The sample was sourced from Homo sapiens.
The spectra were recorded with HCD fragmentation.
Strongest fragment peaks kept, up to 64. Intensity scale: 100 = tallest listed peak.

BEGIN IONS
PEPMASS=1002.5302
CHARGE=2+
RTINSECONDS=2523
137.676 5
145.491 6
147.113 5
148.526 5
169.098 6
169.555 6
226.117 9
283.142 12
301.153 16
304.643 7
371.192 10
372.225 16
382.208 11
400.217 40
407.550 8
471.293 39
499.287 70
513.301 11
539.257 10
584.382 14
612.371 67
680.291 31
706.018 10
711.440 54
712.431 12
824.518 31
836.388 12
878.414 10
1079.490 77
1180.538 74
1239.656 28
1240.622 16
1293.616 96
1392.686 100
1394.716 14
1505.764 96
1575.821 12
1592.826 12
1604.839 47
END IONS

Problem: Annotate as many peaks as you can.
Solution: 680.291 y7; 836.388 y8; 1079.490 y10; 1180.538 y11; 1293.616 y12; 1392.686 y13; 1505.764 y14; 1604.839 y15; 301.153 b3; 400.217 b4; 499.287 b5; 612.371 b6; 711.440 b7; 824.518 b8; 169.098 b2-NH3; 283.142 b3-H2O; 382.208 b4-H2O; 372.225 a4; 471.293 a5; 371.192 internal-GDVV

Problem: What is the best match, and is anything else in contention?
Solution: KGDVVIVLTGWRPGSGFTN[Deamidated] (prob. 0.99)

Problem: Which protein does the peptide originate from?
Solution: Pyruvate kinase PKM (PKM, P14618), residues 505 to 523.

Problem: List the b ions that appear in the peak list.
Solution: b3, b4, b5, b6, b7 and b8.

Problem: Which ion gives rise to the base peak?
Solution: Ion y13 is the peak at m/z 1392.686: the last 13 residues (VLTGWRPGSGFTN), charge 1+.